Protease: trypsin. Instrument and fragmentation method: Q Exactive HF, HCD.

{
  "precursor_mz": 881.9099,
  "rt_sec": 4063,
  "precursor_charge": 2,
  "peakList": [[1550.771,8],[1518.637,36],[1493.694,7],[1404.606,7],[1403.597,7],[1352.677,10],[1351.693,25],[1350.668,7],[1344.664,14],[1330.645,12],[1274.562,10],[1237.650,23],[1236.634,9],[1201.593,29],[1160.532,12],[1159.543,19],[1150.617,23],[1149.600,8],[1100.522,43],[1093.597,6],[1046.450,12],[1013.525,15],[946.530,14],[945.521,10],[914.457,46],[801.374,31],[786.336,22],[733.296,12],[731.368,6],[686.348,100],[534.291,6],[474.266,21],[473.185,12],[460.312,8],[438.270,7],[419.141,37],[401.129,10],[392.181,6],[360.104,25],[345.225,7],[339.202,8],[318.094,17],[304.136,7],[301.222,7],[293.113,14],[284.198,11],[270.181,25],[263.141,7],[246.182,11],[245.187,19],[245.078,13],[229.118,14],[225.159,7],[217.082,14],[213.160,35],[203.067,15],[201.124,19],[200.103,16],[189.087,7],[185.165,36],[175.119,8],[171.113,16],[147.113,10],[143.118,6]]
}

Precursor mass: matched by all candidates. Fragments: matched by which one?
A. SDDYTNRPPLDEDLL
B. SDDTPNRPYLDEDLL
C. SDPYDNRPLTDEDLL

Option B. Ion matches (b and y): 9 for A, 11 for B and 6 for C.

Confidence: almost certain, 99%
Fragment matches:
m/z 203.07: b2
m/z 245.19: y2
m/z 318.09: b3
m/z 360.10: int(DED)
m/z 392.18: int(YLD)
m/z 401.13: b4-H2O
m/z 419.14: b4
m/z 473.19: int(LDED)
m/z 786.34: b7
m/z 1046.45: b9
m/z 1159.54: b10
m/z 1274.56: b11
m/z 1344.66: y11
m/z 1403.60: b12
m/z 1404.61: b12+i
m/z 1518.64: b13